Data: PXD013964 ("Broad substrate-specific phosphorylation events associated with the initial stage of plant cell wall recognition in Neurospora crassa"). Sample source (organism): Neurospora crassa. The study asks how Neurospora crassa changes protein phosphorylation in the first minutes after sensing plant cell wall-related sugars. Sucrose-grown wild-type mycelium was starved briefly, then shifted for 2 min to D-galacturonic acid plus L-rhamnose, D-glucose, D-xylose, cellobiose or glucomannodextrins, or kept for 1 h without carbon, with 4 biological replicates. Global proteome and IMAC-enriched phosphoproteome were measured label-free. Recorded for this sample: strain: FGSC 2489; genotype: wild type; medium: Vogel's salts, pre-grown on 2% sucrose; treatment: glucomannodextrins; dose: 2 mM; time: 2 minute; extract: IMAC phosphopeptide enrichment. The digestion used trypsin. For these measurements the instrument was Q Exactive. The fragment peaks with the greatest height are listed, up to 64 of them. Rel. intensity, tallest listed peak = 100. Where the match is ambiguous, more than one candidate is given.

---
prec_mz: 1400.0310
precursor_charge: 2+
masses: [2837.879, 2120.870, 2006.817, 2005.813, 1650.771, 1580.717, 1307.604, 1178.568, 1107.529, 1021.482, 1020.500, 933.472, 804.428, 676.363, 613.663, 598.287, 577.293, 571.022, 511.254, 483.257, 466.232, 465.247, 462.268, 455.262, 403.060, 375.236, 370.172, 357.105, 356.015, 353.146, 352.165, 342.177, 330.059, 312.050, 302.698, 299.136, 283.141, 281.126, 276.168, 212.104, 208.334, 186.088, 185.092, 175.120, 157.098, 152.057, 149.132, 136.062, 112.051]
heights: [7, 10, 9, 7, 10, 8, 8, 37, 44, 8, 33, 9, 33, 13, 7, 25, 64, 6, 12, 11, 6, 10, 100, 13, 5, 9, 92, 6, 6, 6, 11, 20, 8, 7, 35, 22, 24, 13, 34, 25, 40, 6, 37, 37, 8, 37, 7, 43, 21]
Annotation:
ion	m/z
y1+	175.12
y2+	276.17
y3+	375.24
y4+	462.27
y5+	577.29
y6+	676.36
y7+	804.43
y8+	933.47
y9+	1020.50
y10+	1107.53
y11+	1178.57
y12+	1307.60
y15+	1580.72
b2+	185.09
b3+	299.14
b4+	370.17
b5+	483.26
b6+	598.29
b3-H2O+	281.13
b4-H2O+	352.17
b4-NH3+	353.15
b5-H2O+	465.25
b5-NH3+	466.23
a2+	157.10
a4+	342.18
a5+	455.26
int NA	186.09
int PN	212.10
int PNA	283.14
int PNALD	511.25
Match: SPNALDGS[+79.9663]DDS[+79.9663]GSEEASSEQVDSVTR
Reliability: 70%
Could also be: SPNALDGSDDS[+79.9663]GS[+79.9663]EEASSEQVDSVTR, 15%; SPNALDGS[+79.9663]DDSGS[+79.9663]EEASSEQVDSVTR, 10%
The doubt is over which residue is modified.
Protein match: ubiquitinyl hydrolase 1 (NCU00480, Q7RWU7); Observed mass: 2798.047 Da